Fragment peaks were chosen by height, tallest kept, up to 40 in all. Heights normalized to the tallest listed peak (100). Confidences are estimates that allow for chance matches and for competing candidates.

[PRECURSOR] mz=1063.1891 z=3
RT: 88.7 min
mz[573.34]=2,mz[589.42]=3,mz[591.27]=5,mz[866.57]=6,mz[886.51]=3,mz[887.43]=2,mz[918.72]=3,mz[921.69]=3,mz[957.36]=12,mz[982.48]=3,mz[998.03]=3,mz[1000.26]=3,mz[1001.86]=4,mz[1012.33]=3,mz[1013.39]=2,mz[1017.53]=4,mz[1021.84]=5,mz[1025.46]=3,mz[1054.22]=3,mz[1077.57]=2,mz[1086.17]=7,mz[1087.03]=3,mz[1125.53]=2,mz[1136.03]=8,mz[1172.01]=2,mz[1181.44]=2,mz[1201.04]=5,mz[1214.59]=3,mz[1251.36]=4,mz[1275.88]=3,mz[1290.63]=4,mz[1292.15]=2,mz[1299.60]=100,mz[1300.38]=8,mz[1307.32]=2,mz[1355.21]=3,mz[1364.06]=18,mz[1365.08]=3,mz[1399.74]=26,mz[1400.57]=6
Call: DAGFAEPTEVEEPSNDVVTAKDLLALTEAR [0.90]
Modified residues: none; Elemental formula: C137H219N35O52; Mass error: -3.6 ppm; Matched intensity: 57%; Protein match: SAP domain-containing protein (GIV09, Q5GAK7); Position in protein: 200-229; Stretches of unproven order: D1-A5, P7-E9, P13-K21, D22-A25, L26-R30
Interpreted peaks:
1299.60: y(24)²⁺
1364.06: y(25)²⁺
957.36: y(18)²⁺
1136.03: y(21)²⁺
591.27: b(6)
1001.86: y(9)
1017.53: b(10)
1275.88: b(12)
589.42: y(5)
918.72: b(9)
573.34: b(6)-H2O

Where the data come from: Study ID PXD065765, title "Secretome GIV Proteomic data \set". Species of origin: Grouper iridovirus. The digest was prepared with trypsin. Mass spectrometer: LTQ Orbitrap Velos. Fragmentation method: CID. Fragment tolerance: 0.5 m/z.